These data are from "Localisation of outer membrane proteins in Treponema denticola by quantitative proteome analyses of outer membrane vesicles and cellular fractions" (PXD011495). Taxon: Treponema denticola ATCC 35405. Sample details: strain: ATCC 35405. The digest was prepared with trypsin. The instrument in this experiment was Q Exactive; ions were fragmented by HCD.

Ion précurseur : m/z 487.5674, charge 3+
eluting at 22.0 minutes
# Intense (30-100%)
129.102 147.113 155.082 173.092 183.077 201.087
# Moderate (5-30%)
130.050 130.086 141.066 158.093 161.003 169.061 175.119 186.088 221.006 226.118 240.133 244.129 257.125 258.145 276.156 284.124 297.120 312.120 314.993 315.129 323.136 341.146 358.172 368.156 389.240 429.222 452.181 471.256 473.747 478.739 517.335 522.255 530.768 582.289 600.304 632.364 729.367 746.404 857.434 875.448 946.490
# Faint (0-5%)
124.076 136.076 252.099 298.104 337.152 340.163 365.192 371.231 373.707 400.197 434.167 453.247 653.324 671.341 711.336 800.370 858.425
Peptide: EAEANAENDKLEK [very strong]
PTMs: none; Formula: C59H97N17O26; Calculated monoisotopic mass: 1459.6791 Da; Precursor mass error: +0.9 ppm; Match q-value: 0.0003; Protein: Chaperone protein DnaK (dnaK, Q73Q16); Location: 512-524; Precursor neutral mass: 1459.680 Da; Stretches of unproven order: E1-A2, E3-A4
Ion assignments: {"129.102": "y1-18", "130.086": "y1-17", "147.113": "y1", "158.093": "int AN-28", "173.092": "a2", "183.077": "b2-18", "186.088": "int AN", "201.087": "b2", "244.129": "int DK", "257.125": "int ANA", "258.145": "y2-18", "276.156": "y2", "297.120": "int EAN-18", "312.120": "b3-18", "315.129": "int EAN", "358.172": "int NDK", "365.192": "y6-17^2", "371.231": "y3-18", "373.707": "y6^2", "389.240": "y3", "429.222": "y7-18^2", "471.256": "int NDKL", "473.747": "y8^2", "517.335": "y4", "522.255": "y9-17^2", "530.768": "y9^2", "632.364": "y5", "746.404": "y6", "857.434": "y7-18", "858.425": "y7-17", "875.448": "y7", "946.490": "y8"}